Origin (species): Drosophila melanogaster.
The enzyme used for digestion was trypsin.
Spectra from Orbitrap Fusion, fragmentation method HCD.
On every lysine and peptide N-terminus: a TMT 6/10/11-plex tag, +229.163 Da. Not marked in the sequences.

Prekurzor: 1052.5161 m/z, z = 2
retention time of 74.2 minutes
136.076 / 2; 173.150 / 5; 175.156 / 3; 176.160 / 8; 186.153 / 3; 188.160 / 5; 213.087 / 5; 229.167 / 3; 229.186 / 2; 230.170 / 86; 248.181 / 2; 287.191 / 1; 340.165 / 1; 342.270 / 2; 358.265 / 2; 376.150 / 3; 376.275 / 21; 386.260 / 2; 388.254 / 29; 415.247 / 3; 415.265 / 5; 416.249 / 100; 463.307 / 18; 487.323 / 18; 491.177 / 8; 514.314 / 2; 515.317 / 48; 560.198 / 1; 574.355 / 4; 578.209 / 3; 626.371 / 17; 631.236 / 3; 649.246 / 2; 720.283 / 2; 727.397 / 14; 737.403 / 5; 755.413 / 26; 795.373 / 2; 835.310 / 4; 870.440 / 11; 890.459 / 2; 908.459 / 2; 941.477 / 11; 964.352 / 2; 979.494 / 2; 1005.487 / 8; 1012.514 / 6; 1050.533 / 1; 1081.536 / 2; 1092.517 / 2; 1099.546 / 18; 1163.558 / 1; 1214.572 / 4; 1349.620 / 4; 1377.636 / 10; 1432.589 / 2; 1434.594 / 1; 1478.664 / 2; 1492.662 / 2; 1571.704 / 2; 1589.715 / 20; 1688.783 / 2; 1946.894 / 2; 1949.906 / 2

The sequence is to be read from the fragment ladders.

Precursor record: m/z 1052.5161 | charge 2+ | neutral mass 2103.018 Da.

y-ion ladder, read starting at the C-terminus, from H2O plus a proton (19.018):
y1 376.275: +357.257 = K(+229.16)
y2 463.307: +87.032 = S
y3 626.371: +163.064 = Y
y4 755.413: +129.042 = E
y5 870.440: +115.027 = D
y6 941.477: +71.037 = A
y7 1012.514: +71.037 = A
y8 1099.546: +87.032 = S
y9 1214.572: +115.026 = D
y10 1377.636: +163.064 = Y
y11 1492.662: +115.026 = D
y12 1589.715: +97.053 = P
y13 1688.783: +99.068 = V
Spacing between the final y ion and MH+: 415.24 = W with the terminal +229.16

The b ions, taken from the N-terminus, build up from a proton (1.007):
b1 416.249: +415.242 = W with the terminal +229.16
b2 515.317: +99.068 = V
b4 727.397: +212.080 = tentatively D + P, order unknown
b5 890.459: +163.062 = Y
b6 1005.487: +115.028 = D
b7 1092.517: +87.030 = S
b8 1163.558: +71.041 = A
b? 1349.620: +186.062 = tentatively W, or A + D, or E + G, order unknown
b? 1478.664: +129.044 = E
How far from the last b ion to MH+ minus water? 607.35 = residues left unassigned

The match is the peptide WVPDYDSAADEYSK. Its calculated mass is 2103.020 Da.

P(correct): 0.99
Peak labels:
Y immonium 136.076
internal PD 213.087
whole tag 230.170
y1-H2O 358.265
internal PDY 376.150
y1 376.275
a1 388.254
b1 416.249
y2 463.307
a2 487.323
internal PDYD 491.177
b2 515.317
internal PDYDS 578.209
y3 626.371
internal PDYDSA 649.246
b4 727.397
y4-H2O 737.403
y4 755.413
y5 870.440
b5 890.459
y6 941.477
b6 1005.487
y7 1012.514
y8-H2O 1081.536
b7 1092.517
y8 1099.546
b8 1163.558
y9 1214.572
b10 1349.620
y10 1377.636
b11 1478.664
y11 1492.662
y12-H2O 1571.704
y12 1589.715
y13 1688.783